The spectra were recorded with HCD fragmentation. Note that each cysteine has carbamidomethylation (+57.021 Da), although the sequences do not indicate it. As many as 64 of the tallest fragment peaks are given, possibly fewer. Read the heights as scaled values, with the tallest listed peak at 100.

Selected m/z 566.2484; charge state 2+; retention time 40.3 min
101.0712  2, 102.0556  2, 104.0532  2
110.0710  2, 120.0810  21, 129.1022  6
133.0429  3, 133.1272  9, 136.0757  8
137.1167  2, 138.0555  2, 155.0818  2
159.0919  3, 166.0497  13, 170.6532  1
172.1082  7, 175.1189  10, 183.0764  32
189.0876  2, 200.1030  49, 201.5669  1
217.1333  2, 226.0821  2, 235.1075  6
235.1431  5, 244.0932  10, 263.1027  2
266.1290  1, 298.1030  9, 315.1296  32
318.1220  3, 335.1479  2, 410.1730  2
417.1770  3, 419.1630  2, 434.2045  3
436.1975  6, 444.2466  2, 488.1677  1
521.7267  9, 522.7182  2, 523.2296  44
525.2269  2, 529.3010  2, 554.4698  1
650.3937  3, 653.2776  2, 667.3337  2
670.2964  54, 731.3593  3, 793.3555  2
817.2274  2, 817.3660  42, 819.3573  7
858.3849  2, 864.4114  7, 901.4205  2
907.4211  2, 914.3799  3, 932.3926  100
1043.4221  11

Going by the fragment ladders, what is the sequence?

The 2+ precursor at m/z 566.2484 corresponds to a neutral mass of 1130.482 Da.

y series from the C-terminal end, starting value H2O + H+ (19.018):
y1 175.1189: +156.1011 = R
y2 335.1479: +160.0290 = C(+57.02)
y3 436.1975: +101.0496 = T
y4 523.2296: +87.0321 = S
y5 670.2964: +147.0668 = F
y6 817.3660: +147.0696 = F
y7 932.3926: +115.0266 = D
Gap between the last y ion and the whole peptide (MH+): 199.10 = tentatively A + Q, order unknown

b ladder as read from the N-terminus, with a proton (1.007) as the base:
b2 200.1030: +199.0957 = tentatively A + Q, order unknown
b3 315.1296: +115.0266 = D

From these steps alone: <199.0957>DFFSTCR.

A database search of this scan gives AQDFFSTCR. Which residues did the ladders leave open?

199.0957 Da is AQ, whose residues add up to 199.096.
Total: 1130.481 Da calculated, 1130.482 Da from the precursor.

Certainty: confident
Identified fragments: y7 (932.3926), y5 (670.2964), b2 (200.1030), y4 (523.2296), y6 (817.3660), b2-NH3 (183.0764), b3 (315.1296), F immonium (120.0810), y8-NH3 (1043.4221), internal-QD (244.0932), y1 (175.1189), y8-H2O^2 (521.7267), b3-NH3 (298.1030), a2 (172.1082), y3 (436.1975), internal-FS (235.1075), C(cam) immonium (133.0429), y7-H2O (914.3799), y2-NH3 (318.1220), Q immonium (101.0712), internal-DF (263.1027), y2 (335.1479), internal-DFF (410.1730), y5-NH3 (653.2776), internal-ST (189.0876)